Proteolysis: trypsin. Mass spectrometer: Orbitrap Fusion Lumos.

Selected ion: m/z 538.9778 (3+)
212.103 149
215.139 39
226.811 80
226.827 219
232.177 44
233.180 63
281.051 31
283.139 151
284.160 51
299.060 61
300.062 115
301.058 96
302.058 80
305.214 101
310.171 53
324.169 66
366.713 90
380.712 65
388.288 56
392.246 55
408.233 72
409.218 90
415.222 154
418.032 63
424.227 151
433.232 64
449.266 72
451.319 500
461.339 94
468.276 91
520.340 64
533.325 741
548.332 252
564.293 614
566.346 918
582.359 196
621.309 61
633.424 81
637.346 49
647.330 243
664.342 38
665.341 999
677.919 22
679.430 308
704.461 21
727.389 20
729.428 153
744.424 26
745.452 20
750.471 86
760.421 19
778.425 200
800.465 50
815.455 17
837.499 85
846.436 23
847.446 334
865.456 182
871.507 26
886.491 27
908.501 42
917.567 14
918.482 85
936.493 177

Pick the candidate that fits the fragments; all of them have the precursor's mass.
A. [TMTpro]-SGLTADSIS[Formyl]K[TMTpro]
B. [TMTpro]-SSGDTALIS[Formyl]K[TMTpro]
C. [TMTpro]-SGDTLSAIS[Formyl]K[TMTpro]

C

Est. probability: 0.90
Ion assignments: 215.14 int(TL), 305.21 intact tag, 392.25 b1, 449.27 b2, 451.32 y1, 548.33 y2-H2O, 564.29 b3, 566.35 y2, 637.35 a4, 647.33 b4-H2O, 665.34 b4, 679.43 y3, 750.47 y4, 760.42 b5-H2O, 778.43 b5, 837.50 y5, 847.45 b6-H2O, 865.46 b6, 908.50 a7, 918.48 b7-H2O, 936.49 b7